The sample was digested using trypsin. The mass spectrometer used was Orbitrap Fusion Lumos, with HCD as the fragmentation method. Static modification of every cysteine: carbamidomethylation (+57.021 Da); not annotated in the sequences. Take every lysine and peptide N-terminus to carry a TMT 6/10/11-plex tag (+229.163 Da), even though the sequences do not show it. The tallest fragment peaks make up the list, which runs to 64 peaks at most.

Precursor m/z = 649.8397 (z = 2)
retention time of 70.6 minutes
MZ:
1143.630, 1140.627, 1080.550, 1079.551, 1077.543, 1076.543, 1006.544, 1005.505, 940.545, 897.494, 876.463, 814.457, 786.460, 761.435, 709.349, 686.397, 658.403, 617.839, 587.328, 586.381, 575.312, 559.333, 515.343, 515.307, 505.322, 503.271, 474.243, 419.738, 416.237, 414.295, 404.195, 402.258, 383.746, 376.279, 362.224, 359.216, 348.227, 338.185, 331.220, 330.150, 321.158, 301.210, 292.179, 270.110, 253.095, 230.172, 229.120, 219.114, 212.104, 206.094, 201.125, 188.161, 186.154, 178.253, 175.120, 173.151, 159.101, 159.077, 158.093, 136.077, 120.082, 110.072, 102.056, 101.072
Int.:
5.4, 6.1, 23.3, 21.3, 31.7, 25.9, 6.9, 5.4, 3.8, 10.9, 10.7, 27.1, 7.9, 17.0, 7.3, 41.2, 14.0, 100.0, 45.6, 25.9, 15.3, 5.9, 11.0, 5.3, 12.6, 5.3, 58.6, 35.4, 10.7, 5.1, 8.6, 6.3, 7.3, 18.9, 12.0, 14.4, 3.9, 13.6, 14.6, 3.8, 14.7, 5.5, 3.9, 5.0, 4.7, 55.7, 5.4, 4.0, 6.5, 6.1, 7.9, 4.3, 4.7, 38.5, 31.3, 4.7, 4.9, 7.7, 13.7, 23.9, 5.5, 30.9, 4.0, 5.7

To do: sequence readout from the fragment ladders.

A precursor at m/z 649.8397 with charge 2+ means a neutral mass of 1297.665 Da.

Here is the b series, read from the N-terminus and starting from a proton (1.007):
b1 359.216: +358.209 = E with the terminal +229.16
b2 474.243: +115.027 = D
b3 587.328: +113.085 = L/I
b4 686.397: +99.069 = V
b5 814.457: +128.060 = Q
Subtract the last b ion from the whole peptide (MH+, less water): 466.20 = an open gap

That gives EDLVQ<gap 466.20>; these steps do not settle the rest. Read L as L or I.

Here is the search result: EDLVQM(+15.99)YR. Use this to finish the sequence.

- M(+15.99)YR: calculated 466.200, observed 466.20
The peptide's calculated mass is 1297.654 Da.

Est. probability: 0.99
Ion assignments:
- 617.839: parent-CH4SO²⁺
- 474.243: b2
- 230.172: tag ion
- 587.328: b3
- 686.397: b4
- 175.120: y1
- 814.457: b5
- 136.077: immonium Y
- 761.435: y6-CH4SO
- 321.158: y2-NH3
- 331.220: a1
- 359.216: b1
- 658.403: a4
- 158.093: y1-NH3
- 338.185: y2
- 897.494: b6-CH4SO
- 876.463: y7-CH4SO
- 786.460: a5
- 559.333: a3
- 101.072: immonium Q
- 102.056: immonium E